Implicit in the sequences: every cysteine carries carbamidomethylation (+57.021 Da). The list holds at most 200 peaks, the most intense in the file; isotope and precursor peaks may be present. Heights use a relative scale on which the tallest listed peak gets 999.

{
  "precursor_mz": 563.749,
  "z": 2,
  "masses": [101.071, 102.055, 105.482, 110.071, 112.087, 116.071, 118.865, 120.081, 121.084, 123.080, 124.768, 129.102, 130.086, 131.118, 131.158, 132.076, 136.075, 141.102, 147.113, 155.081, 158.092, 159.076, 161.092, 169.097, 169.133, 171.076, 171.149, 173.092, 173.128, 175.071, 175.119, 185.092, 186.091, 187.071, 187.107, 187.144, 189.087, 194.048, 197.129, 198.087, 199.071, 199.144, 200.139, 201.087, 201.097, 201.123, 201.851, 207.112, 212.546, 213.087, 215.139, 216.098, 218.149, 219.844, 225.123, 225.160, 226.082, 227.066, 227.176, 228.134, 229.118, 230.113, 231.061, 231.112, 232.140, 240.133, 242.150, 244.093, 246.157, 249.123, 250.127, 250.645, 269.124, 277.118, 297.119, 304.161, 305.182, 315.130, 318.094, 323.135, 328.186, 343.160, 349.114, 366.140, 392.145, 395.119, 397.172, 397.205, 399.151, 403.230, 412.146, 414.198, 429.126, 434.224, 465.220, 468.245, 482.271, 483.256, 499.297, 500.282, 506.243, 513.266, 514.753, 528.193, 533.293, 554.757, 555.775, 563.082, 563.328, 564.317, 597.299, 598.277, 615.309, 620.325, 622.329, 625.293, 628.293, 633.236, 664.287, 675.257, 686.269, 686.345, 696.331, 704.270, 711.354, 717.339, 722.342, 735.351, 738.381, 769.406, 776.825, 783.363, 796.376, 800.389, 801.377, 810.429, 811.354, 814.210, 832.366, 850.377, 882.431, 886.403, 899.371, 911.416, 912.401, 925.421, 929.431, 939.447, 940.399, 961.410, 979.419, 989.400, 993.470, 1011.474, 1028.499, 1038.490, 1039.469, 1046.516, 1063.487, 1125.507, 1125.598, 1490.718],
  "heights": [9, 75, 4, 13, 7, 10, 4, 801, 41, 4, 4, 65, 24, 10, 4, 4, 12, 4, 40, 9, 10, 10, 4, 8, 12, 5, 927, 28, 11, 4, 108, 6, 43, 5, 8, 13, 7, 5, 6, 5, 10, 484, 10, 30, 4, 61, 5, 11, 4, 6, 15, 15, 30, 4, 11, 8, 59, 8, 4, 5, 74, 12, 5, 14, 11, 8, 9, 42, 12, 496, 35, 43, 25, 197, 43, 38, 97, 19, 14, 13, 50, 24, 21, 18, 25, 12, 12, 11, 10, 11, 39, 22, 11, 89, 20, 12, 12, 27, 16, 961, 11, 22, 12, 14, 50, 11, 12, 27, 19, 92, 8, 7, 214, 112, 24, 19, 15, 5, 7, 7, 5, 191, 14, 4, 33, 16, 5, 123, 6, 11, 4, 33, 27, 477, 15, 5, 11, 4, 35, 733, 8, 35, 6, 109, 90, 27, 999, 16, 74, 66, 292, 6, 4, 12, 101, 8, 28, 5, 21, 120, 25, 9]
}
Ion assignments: 147.113 is y(1) +K; 218.149 is y(2) +A; 305.182 is y(3) +S; 434.224 is y(4) +E; 533.293 is y(5) +V; 620.325 is y(6) +S; 735.351 is y(7) +D; 850.377 is y(8) +D; 979.419 is y(9) +E; 277.118 is b(2) +FE; 392.145 is b(3) +D; 129.102 is y(1)-H2O; 130.086 is y(1)-NH3; 200.139 is y(2)-H2O; 201.123 is y(2)-NH3; 717.339 is y(7)-H2O; 832.366 is y(8)-H2O; 961.410 is y(9)-H2O; 675.257 is b(6)-H2O; 249.123 is a(2); 318.094 is internal DDS; 102.055 is immonium E; 120.081 is immonium F; 121.084 is immonium F M+1; 250.127 is a(2) M+1
Assignment: FEDDSVESAK (prob. 99%)
PTMs: none; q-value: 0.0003; Measured neutral mass: 1125.483 Da

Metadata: The sample was taken from Nicotiana benthamiana. The sample: material: leaf nuclear fractions and isolated Cajal bodies; extract: fluorescence-activated sorted nuclei and particles, crosslink reversed; method: label-free, Orbitrap Exploris 480, top20 HCD; pooled peak list. For digestion, trypsin was used. The software merged each recognised isotope cluster into one peak at charge 1.